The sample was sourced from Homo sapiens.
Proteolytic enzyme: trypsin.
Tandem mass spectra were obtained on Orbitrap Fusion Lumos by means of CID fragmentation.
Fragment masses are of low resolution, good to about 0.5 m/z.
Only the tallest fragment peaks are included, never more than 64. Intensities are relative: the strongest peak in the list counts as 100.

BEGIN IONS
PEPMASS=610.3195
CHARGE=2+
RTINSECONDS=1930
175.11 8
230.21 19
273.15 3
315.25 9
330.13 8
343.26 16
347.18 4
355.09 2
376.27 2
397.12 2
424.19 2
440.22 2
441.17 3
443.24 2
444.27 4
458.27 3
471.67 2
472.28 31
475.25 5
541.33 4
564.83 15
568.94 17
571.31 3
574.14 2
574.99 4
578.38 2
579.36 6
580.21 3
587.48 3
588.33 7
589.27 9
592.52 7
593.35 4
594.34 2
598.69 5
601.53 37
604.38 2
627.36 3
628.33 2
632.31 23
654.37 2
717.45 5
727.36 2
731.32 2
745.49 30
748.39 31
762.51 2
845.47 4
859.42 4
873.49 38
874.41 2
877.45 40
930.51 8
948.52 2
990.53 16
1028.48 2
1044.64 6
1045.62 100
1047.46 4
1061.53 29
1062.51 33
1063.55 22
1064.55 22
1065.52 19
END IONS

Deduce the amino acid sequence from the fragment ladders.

The neutral mass calculated from the precursor m/z 610.3195 and charge 2+ is 1218.624 Da.

y series read C-terminus first; origin at water plus a proton (19.018):
y1 175.11: +156.09 = R
y3 347.18: +172.07 = possibly A + T, or D + G (order not shown)
y4 475.25: +128.07 = Q
y5 588.33: +113.08 = L/I
y6 748.39: +160.06 = C(+57.02)
y7 877.45: +129.06 = E
Delta (MH+ - last y): 342.18 = L/I with the terminal +229.16

The b series is read from the N-terminus and starts from a proton (1.007):
b1 343.26: +342.25 = L/I with the terminal +229.16
b2 472.28: +129.02 = E
b3 632.31: +160.03 = C(+57.02)
b4 745.49: +113.18 = L/I
b5 873.49: +128.00 = Q
b6 930.51: +57.02 = G
b7 1045.62: +115.11 = D
Subtract the last b ion from the whole peptide (MH+, less water): 156.00 = R

The assignment is (+229.16)-IEC(+57.02)LQGDR, and calculation gives its mass as 1218.623 Da. The mass differences alone cannot distinguish L from I.

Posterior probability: 0.99
Fragment assignments: {"175.11": "y1", "347.18": "y3", "475.25": "y4", "588.33": "y5", "748.39": "y6", "877.45": "y7", "343.26": "b1", "472.28": "b2", "632.31": "b3", "745.49": "b4", "873.49": "b5", "930.51": "b6", "1045.62": "b7", "273.15": "y2-NH3", "330.13": "y3-NH3", "458.27": "y4-NH3", "571.31": "y5-NH3", "859.42": "y7-H2O", "1028.48": "b7-NH3", "315.25": "a1", "444.27": "a2", "604.38": "a3", "717.45": "a4", "845.47": "a5", "601.53": "parent-H2O²⁺", "874.41": "b5 isotope"}